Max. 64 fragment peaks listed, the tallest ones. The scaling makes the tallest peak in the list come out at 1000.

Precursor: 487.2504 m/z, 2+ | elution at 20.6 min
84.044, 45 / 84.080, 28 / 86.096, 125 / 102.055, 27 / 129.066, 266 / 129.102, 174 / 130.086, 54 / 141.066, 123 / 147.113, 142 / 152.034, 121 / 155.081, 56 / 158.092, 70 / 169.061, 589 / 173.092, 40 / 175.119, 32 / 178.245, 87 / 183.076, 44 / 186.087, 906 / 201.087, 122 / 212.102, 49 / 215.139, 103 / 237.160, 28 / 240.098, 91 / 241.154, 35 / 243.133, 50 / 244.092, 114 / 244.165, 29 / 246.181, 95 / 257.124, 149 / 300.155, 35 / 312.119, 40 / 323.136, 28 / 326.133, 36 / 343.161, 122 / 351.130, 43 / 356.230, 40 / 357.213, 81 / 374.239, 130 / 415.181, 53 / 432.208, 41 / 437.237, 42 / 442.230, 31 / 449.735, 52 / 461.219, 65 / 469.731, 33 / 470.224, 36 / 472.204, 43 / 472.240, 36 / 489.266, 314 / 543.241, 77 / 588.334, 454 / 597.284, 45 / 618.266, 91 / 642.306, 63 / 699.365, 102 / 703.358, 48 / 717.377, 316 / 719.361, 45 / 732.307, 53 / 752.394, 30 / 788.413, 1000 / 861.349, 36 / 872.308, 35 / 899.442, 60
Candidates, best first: {"GQAEVDQVK": "99%"}
Formula: C40H68N12O16; Monoisotopic mass: 972.4876 Da; Precursor error: -1.4 ppm; Share of listed intensity explained: 74%; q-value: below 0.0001; Stretches of unproven order: G1-Q2
What each peak is: y7+ at 788.413, b2+ at 186.087, b2-NH3+ at 169.061, y5+ at 588.334, y6+ at 717.377, y4+ at 489.266, y1-H2O+ at 129.102, b3+ at 257.124, y1+ at 147.113, y3+ at 374.239, internal VDQ at 343.161, internal AE at 201.087, internal DQ at 244.092, y6-H2O+ at 699.365, y2+ at 246.181, b3-NH3+ at 240.098, y3-NH3+ at 357.213, a2+ at 158.092, y8-NH3+ at 899.442, y1-NH3+ at 130.086, internal AEVD at 415.181, y8-H2O++ at 449.735, imm E-H2O at 84.044, internal AE-H2O at 183.076, internal EVDQ at 472.204, y3-H2O+ at 356.230, internal AE-CO at 173.092, y4-NH3+ at 472.240, internal AEV at 300.155, internal VDQV at 442.230, imm K-NH3 at 84.080, imm E at 102.055

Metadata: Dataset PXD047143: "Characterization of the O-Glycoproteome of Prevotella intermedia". The material is from Prevotella intermedia ATCC 25611 = DSM 20706. The sample: strain: ATCC 25611. The sample was digested using trypsin. Source instrument: Orbitrap Fusion Lumos.